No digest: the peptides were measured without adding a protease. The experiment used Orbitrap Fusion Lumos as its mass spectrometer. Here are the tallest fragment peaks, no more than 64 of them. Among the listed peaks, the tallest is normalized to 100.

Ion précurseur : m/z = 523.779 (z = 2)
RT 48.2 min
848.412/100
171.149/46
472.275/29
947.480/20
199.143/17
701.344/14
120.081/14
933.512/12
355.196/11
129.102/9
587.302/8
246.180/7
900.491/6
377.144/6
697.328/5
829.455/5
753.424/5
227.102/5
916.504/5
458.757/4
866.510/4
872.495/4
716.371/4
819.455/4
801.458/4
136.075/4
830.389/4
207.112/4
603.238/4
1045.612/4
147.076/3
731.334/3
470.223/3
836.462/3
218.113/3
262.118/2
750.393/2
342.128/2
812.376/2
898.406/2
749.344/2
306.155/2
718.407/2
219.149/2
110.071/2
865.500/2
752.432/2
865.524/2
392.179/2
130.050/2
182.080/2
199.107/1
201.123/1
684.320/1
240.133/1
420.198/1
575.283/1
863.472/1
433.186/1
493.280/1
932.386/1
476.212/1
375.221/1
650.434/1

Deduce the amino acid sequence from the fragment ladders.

Precursor (2+) at m/z 523.779: neutral mass 1045.543 Da.

Series: y; read from: C-terminus; start: water plus a proton (19.018):
y2 246.180: +227.162 = a gap that fits K + V (order open)
y3 375.221: +129.041 = E
y4 472.275: +97.054 = P
y5 587.302: +115.027 = D
y6 701.344: +114.042 = N
y7 848.412: +147.068 = F
y8 947.480: +99.068 = V
Spacing between the final y ion and MH+: 99.07 = V

b series read N-terminus first; origin at a proton (1.007):
b2 199.143: +198.136 = tentatively V + V
b 575.283: +376.140 = a gap, not read here

The steps fix VVFNDPE<gap 227.162>, where a mass stands for residues that they leave open.

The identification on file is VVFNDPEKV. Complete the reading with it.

The gap of 227.162 is KV, calculated 227.163.
Its calculated mass is 1045.544 Da, and the precursor gives 1045.543.

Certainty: 0.99
Fragment ions: [(120.081, "imm(F)"), (171.149, "a2"), (199.107, "int PE-CO"), (199.143, "b2"), (227.102, "int PE"), (246.180, "y2"), (262.118, "int FN"), (342.128, "int DPE"), (355.196, "int PEK"), (375.221, "y3"), (377.144, "int FND"), (470.223, "int DPEK"), (472.275, "y4"), (476.212, "int VFND"), (575.283, "b5"), (587.302, "y5"), (684.320, "y6-NH3"), (701.344, "y6"), (848.412, "y7"), (947.480, "y8")]